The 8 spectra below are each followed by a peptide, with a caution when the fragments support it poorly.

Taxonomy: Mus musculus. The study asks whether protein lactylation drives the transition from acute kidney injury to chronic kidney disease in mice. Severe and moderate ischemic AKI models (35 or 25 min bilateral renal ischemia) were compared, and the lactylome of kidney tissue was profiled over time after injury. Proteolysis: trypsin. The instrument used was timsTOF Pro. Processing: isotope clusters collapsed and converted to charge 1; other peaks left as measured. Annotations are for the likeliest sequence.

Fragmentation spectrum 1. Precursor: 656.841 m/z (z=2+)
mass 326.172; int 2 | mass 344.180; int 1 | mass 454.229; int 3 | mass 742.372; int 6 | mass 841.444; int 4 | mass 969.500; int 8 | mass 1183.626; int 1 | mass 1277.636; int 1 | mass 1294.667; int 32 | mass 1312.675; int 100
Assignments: 742.372 [y6] | 841.444 [y7 +V] | 969.500 [y8 +Q] | 1183.626 [y9 +K[hydroxyisobutyryl]] | 344.180 [b2 +EK[hydroxyisobutyryl]] | 326.172 [b2-H2O] | 454.229 [b3-H2O] | 1312.675 [prec]
Top candidate: EK[hydroxyisobutyryl]QVTEEVHK, weak, 40%

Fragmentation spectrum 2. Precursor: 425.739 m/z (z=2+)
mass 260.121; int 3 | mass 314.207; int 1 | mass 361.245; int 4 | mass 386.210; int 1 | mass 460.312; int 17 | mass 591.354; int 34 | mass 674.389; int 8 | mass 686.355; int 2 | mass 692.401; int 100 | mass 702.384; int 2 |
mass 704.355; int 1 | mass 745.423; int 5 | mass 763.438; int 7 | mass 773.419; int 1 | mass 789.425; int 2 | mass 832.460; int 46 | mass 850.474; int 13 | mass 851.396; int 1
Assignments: 361.245 [y2 +K[hydroxyisobutyryl]K] | 460.312 [y3 +V] | 591.354 [y4 +M] | 692.401 [y5 +T] | 763.438 [y6 +A] | 260.121 [b3 +SAT] | 674.389 [y5-H2O] | 745.423 [y6-H2O] | 686.355 [b6-H2O] | 850.474 [prec] | 314.207 [internal VK[hydroxyisobutyryl]]
Top candidate: SATMVK[hydroxyisobutyryl]K, strong, 90%
Monoisotopic mass: 849.4630 Da; Share of listed intensity explained: 78%; Bond coverage: 5 of 6

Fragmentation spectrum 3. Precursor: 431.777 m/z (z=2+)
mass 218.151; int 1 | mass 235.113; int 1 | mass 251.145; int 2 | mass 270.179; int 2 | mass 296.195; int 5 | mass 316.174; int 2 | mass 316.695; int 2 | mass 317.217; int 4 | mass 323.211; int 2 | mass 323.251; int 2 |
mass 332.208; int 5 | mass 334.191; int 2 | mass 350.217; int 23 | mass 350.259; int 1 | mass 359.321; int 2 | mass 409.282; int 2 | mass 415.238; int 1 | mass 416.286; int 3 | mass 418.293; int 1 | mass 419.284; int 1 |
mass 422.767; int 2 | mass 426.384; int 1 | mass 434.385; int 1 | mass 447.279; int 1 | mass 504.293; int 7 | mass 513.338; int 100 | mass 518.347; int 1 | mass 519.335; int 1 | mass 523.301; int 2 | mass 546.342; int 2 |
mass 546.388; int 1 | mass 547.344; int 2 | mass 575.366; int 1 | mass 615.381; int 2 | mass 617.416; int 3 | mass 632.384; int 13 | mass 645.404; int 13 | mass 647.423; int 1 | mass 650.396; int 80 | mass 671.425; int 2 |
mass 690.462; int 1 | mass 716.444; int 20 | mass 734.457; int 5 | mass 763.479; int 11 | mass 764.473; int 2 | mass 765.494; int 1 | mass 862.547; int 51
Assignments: 218.151 [y2 +AK] | 317.217 [y3 +V] | 416.286 [y4 +V] | 513.338 [y5 +P] | 650.396 [y6 +H] | 763.479 [y7 +L] | 350.217 [b3 +VLH] | 447.279 [b4 +P] | 546.342 [b5 +V] | 645.404 [b6 +V] | 323.211 [b6^2] | 716.444 [b7 +A] | 332.208 [b3-H2O] | 518.347 [a5] | 617.416 [a6] | 422.767 [prec-H2O^2] | 862.547 [prec] | 270.179 [internal VVA] | 296.195 [internal PVV]
Top candidate: VLHPVVAK, very strong, 99%
Monoisotopic mass: 861.5436 Da; Share of listed intensity explained: 84%; Bond coverage: 7 of 7

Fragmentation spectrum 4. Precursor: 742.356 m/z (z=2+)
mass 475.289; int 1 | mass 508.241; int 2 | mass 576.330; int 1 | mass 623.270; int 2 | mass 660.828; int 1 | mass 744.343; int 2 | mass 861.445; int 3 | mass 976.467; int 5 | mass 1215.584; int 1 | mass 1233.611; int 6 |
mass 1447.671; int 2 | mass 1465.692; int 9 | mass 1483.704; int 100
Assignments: 475.289 [y4] | 861.445 [y8] | 976.467 [y9 +D] | 1233.611 [y11 +GK[Lactyl]] | 660.828 [y12^2 +S] | 508.241 [b4] | 623.270 [b5 +D] | 1483.704 [prec]
Top candidate: YSGK[Lactyl]DGNNTQLSK, strong, 85%
Monoisotopic mass: 1482.6951 Da; Share of listed intensity explained: 89%; Bond coverage: 5 of 12

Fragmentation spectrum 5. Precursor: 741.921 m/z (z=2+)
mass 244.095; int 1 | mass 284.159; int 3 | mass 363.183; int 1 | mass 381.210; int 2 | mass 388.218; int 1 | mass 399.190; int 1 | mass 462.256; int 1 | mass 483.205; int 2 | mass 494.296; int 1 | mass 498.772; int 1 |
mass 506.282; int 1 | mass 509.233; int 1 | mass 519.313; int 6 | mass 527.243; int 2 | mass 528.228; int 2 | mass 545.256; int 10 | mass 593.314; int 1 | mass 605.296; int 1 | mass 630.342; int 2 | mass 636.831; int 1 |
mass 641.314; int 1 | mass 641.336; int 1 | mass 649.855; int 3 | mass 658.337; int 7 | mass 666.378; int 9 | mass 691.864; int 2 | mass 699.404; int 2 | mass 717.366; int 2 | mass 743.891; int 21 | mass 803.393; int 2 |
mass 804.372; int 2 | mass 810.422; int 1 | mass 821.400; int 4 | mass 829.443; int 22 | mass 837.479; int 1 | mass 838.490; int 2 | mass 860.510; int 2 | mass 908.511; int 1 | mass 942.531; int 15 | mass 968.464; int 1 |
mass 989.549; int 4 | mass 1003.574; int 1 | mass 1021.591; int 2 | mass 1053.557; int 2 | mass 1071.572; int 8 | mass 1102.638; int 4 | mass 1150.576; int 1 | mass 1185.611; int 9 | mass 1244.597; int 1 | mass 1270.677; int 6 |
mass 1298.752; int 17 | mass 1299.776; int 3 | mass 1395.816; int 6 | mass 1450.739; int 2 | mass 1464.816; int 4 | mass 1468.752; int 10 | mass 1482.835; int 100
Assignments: 363.183 [y3 +SEK] | 462.256 [y4 +V] | 860.510 [y7 +K[hydroxyisobutyryl]AI] | 989.549 [y8 +E] | 1102.638 [y9 +L] | 1298.752 [y11 +PV] | 1395.816 [y12 +P] | 381.210 [b4] | 494.296 [b5 +L] | 837.479 [b7 +EK[hydroxyisobutyryl]] | 908.511 [b8 +A] | 1021.591 [b9 +I] | 1003.574 [b9-H2O] | 1482.835 [prec]
Top candidate: SPPVLEK[hydroxyisobutyryl]AIVSEK, weak, 40%

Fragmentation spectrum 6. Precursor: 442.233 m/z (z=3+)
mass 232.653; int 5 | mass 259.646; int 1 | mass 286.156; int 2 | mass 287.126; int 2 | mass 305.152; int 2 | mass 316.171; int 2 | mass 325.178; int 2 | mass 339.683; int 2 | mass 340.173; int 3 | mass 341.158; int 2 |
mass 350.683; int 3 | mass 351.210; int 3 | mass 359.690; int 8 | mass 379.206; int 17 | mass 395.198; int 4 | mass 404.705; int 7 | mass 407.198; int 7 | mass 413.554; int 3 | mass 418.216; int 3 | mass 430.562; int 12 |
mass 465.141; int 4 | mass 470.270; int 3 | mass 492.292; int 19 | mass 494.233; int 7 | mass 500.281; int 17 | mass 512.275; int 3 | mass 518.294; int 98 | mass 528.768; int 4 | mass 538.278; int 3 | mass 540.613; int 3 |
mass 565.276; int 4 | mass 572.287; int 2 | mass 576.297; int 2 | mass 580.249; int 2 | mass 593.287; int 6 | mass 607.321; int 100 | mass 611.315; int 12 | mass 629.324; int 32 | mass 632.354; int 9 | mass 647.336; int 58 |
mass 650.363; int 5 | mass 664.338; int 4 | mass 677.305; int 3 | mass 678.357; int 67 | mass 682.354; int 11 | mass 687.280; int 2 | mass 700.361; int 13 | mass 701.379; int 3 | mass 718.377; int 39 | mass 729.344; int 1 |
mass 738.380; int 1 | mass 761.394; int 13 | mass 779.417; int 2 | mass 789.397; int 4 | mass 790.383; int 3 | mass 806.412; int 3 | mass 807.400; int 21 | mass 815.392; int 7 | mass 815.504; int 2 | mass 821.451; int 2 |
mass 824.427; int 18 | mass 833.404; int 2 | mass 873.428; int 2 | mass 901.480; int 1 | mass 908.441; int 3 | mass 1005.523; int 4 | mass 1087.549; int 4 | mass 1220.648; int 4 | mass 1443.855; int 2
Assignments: 518.294 [y3 +K[hydroxyisobutyryl]ER] | 647.336 [y4 +E] | 718.377 [y5 +A] | 359.690 [y5^2] | 833.404 [y6 +D] | 379.206 [b3 +LHQ] | 492.292 [b4 +L] | 607.321 [b5 +D] | 678.357 [b6 +A] | 339.683 [b6^2] | 807.400 [b7 +E] | 500.281 [y3-H2O] | 629.324 [y4-H2O] | 700.361 [y5-H2O] | 350.683 [y5-H2O^2] | 815.392 [y6-H2O] | 528.768 [y8-H2O^2] | 789.397 [b7-H2O] | 395.198 [b7-H2O^2] | 650.363 [a6] | 494.233 [internal HQLD]
Top candidate: LHQLDAEK[hydroxyisobutyryl]ER, strong, 90%
Monoisotopic mass: 1323.6783 Da; Share of listed intensity explained: 73%; Bond coverage: 5 of 9

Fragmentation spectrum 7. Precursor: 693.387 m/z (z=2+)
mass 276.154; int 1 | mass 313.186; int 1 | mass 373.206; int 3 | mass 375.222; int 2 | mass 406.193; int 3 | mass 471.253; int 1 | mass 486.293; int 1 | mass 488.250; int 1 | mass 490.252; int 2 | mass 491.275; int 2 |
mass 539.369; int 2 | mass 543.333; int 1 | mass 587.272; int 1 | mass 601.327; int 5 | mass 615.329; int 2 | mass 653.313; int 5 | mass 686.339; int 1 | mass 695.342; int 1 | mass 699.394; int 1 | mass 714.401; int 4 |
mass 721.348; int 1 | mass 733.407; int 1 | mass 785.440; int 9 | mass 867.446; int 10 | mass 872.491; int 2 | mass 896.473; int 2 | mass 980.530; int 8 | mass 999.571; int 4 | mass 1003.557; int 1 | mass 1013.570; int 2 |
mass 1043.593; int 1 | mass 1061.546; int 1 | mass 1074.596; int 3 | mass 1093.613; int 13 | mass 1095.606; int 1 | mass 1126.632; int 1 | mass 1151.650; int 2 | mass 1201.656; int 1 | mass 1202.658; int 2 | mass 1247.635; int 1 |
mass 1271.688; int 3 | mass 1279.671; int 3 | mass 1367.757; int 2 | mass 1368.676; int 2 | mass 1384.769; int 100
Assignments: 276.154 [y2 +EK] | 373.206 [y3 +P] | 486.293 [y4 +I] | 615.329 [y5 +E] | 714.401 [y6 +V] | 785.440 [y7 +A] | 999.571 [y8 +K[hydroxyisobutyryl]] | 1201.656 [y10 +AM] | 601.327 [b5] | 1013.570 [b9] | 491.275 [y8-H2O^2] | 1093.613 [b10-NH3] | 488.250 [internal AAMK[hydroxyisobutyryl]]
Top candidate: IAAMK[hydroxyisobutyryl]AVEIPEK, strong, 90%
Monoisotopic mass: 1384.7636 Da; Share of listed intensity explained: 22%; Bond coverage: 8 of 11

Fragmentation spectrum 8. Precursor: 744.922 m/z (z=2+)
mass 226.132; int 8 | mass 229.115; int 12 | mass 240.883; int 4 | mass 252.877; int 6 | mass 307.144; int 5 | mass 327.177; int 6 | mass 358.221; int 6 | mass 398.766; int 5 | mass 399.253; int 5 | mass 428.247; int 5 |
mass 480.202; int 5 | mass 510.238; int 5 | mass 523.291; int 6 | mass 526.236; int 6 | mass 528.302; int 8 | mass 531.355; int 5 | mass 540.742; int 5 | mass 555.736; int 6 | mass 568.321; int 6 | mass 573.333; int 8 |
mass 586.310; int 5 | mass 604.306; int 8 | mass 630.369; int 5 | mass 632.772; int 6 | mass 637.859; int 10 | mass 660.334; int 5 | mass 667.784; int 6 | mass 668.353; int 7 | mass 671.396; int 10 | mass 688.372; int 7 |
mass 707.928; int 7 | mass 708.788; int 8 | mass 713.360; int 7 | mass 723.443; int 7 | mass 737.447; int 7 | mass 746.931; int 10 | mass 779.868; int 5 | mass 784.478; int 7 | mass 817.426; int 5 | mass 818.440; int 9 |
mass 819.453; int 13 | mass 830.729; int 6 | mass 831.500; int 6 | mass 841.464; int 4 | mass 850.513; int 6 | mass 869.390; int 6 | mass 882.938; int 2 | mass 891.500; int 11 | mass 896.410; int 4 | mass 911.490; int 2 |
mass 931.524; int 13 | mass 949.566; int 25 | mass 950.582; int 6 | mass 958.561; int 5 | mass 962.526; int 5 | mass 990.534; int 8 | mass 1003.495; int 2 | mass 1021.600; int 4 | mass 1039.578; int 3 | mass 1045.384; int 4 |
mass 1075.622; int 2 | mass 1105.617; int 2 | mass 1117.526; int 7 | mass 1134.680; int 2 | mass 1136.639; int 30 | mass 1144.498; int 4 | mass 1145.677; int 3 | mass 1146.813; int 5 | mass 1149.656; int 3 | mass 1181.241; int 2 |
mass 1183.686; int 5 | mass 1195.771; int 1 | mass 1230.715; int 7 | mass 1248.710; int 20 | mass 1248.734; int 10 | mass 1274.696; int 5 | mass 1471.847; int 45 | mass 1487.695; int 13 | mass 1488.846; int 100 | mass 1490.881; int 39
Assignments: 307.144 [y2 +C[Carbamidomethyl]K] | 604.306 [y5 +SPL] | 818.440 [y7 +LT] | 931.524 [y8 +I] | 1145.677 [y9 +K[hydroxyisobutyryl]] | 573.333 [y9^2] | 1274.696 [y10 +E] | 637.859 [y10^2] | 688.372 [y11^2 +T] | 671.396 [b5] | 784.478 [b6 +L] | 586.310 [y5-H2O]
Top candidate: LTEK[hydroxyisobutyryl]ILTSPLC[Carbamidomethyl]K, weak, 40%